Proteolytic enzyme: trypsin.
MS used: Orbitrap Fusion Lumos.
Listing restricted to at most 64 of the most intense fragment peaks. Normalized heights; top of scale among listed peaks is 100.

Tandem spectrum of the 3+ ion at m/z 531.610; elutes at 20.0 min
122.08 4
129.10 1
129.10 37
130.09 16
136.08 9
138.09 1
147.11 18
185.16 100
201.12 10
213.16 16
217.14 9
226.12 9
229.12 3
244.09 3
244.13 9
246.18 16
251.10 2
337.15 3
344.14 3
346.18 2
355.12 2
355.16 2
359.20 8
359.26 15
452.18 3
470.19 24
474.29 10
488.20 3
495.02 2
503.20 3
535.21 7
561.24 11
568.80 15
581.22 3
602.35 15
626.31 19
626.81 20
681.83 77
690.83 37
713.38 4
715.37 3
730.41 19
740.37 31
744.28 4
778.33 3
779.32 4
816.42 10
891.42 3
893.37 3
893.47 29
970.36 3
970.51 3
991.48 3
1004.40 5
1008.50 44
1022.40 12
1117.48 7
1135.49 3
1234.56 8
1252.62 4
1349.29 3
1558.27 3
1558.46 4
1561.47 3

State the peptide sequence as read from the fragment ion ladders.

Charge 3+ and m/z 531.610 put the neutral mass of the precursor at 1591.808 Da.

y ions: C-terminus first, starting mass water plus a proton (19.018):
y1 147.11: +128.09 = K
y2 246.18: +99.07 = V
y3 359.26: +113.08 = L/I
y4 474.29: +115.03 = D
y5 602.35: +128.06 = Q
y6 730.41: +128.06 = Q
y7 893.47: +163.06 = Y
y8 1008.50: +115.03 = D
Spacing between the final y ion and MH+: 584.32 = unidentified residues

b ladder, starting at 1.007 for a proton, read from the N-terminus:
b2 213.16: +212.15 = a gap (could be L/I + V, in either order)
b 991.48: +778.32 = unidentified residues
b 1234.56: +243.08 = a gap (could be D + Q, or E + N, in either order)
MH+ minus water minus the last b ion: 340.24 = unidentified residues

b 213.16 plus y 1008.50 differs from the neutral mass plus two protons by 372.16 = perhaps W + W

These steps get as far as <gap 212.15><gap 372.16>DYQQDLVK, leaving the gaps open. L is written for L/I.

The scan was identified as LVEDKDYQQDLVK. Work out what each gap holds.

The gap of 212.15 is LV, calculated 212.152.
The gap of 372.16 is EDK, calculated 372.164.
The whole peptide comes to 1591.809 Da, against 1591.808 measured.

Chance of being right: 0.99
Assigned peaks: 129.10 = y1-H2O, 130.09 = y1-NH3, 136.08 = imm. Y, 147.11 = y1, 185.16 = a2, 201.12 = internal VE-CO, 213.16 = b2, 229.12 = internal VE, 244.09 = internal QD, 244.13 = internal DK, 246.18 = y2, 344.14 = internal VED, 359.26 = y3, 474.29 = y4, 488.20 = internal EDKD, 535.21 = internal DYQQ, 568.80 = y9++, 602.35 = y5, 626.31 = y10++, 626.81 = y10++ isotope, 681.83 = y11-H2O++, 690.83 = y11++, 713.38 = y6-NH3, 730.41 = y6, 740.37 = y12++, 893.47 = y7, 991.48 = b8, 1008.50 = y8, 1234.56 = b10
Likely interfering peptide: MITAVADPSR [z=2] - 346.18 = b3, 359.20 = y3, 715.37 = y7, 816.42 = y8